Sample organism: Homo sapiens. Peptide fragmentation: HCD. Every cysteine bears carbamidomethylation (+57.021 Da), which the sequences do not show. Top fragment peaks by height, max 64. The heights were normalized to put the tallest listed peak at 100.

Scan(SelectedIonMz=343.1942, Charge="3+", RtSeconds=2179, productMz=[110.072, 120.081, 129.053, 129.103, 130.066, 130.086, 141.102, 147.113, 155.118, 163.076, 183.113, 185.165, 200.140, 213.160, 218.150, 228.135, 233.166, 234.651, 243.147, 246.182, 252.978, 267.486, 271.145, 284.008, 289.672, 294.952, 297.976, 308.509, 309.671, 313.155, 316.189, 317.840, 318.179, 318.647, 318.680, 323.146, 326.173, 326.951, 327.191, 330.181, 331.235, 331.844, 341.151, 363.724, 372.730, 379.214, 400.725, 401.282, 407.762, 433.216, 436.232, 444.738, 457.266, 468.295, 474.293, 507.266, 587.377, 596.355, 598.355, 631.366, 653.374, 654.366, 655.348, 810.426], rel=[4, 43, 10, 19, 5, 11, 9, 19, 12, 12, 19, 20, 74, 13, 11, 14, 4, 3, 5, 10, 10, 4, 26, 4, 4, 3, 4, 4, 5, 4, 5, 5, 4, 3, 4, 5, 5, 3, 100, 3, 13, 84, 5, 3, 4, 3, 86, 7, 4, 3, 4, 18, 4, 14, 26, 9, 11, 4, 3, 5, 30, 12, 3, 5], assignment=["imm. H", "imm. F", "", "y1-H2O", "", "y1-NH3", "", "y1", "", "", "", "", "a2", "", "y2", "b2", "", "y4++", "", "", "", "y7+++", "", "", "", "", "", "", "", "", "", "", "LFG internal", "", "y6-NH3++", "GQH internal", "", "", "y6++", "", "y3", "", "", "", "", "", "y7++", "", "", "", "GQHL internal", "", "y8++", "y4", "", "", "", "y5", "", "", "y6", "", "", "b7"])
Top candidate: NLFGQHLAK
Match probability: 99%
Other possibilities: none
Mods: none; Elemental formula: C47H74N14O12; Monoisotopic mass: 1026.5611 Da; Error: -0.3 ppm; Species: Homo sapiens; Observed mass: 1026.561 Da; Order taken from the database: none